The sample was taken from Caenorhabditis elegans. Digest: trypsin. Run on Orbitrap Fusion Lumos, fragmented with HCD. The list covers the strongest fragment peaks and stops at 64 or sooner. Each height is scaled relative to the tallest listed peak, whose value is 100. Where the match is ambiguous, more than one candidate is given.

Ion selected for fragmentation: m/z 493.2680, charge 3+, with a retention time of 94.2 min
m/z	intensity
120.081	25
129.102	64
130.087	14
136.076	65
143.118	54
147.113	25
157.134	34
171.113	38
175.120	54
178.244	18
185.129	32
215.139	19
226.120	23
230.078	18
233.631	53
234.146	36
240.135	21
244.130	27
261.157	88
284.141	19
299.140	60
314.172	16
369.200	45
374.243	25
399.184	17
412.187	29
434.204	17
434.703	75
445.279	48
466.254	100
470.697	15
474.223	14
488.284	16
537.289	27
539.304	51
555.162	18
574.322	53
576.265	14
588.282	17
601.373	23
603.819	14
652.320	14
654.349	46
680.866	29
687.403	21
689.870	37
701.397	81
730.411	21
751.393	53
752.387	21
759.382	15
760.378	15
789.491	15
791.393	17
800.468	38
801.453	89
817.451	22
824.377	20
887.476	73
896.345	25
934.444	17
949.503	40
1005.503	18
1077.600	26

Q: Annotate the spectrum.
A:
y1 +K 147.113
y2 +N 261.157
y3 +I 374.243
y4 +A 445.279
y5 +E 574.322
y6 +L 687.403
y8 +DF 949.503
y9 +K 1077.600
y9++ 539.304
y10++ +E 603.819
y11++ +T 654.349
y12++ +A 689.870
b2 +VA 171.113
b7 791.393
y1-H2O 129.102
y1-NH3 130.087
y2-NH3 244.130
y7-NH3 817.451
y8-H2O++ 466.254
y12-H2O++ 680.866
a2 143.118
internal LEA 314.172
internal TEKD 474.223
Imm-F 120.081

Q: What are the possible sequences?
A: VATEKDFLEAINK, very high, 99%

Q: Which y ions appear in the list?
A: y1, y2, y3, y4, y5, y6, y8, y9, y10, y11 and y12.